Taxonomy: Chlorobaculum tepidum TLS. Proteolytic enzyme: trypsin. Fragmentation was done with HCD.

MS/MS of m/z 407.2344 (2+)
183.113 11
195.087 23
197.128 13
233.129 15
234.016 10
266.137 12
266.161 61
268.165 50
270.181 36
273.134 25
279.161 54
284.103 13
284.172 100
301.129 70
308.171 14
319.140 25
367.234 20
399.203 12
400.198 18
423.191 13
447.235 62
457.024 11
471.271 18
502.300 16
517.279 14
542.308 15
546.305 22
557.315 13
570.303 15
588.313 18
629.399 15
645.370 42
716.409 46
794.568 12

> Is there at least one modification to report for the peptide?
Modifications to report: none.

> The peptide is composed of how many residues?
It contains 7 residues.

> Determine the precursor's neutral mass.
812.454 Da = 2 × (m/z − 1.00728).

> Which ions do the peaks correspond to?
{"y2-H2O": 266.16, "b3": 268.17, "int AVV": 270.18, "y2": 284.17, "b4": 367.23, "int VYH": 400.20, "y3": 447.24, "y4": 546.31, "y5": 645.37, "y6": 716.41}

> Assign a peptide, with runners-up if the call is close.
{"PAVVYHK": "very high"}